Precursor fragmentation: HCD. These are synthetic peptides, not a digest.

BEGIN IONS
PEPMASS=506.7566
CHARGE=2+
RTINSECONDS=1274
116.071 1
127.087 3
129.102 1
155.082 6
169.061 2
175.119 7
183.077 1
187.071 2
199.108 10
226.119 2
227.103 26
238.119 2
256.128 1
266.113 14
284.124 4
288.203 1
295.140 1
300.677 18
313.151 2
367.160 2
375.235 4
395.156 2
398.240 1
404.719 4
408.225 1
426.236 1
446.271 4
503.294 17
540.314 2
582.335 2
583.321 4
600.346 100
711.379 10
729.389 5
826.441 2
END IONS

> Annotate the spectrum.
175.12 y1 +R; 288.20 y2 +L; 375.24 y3 +S; 446.27 y4 +A; 503.29 y5 +G; 600.35 y6 +P; 300.68 y6++; 729.39 y7 +E; 826.44 y8 +P; 187.07 b2 +EG; 284.12 b3 +P; 582.34 y6-H2O; 583.32 y6-NH3; 711.38 y7-H2O; 404.72 y8-H2O++; 169.06 b2-H2O; 266.11 b3-H2O; 395.16 b4-H2O; 256.13 a3; 127.09 int GP-CO; 155.08 int GP; 199.11 int PE-CO; 226.12 int PGA; 227.10 int PE; 313.15 int PGAS; 426.24 int PGASL

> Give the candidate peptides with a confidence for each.
EGPEPGASLR, very strong, 99%

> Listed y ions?
y1, y2, y3, y4, y5, y6, y7 and y8.

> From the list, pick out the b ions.
b2 and b3.

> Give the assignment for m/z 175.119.
Peak m/z 175.119 -> y1: the last residue (R), charge 1+.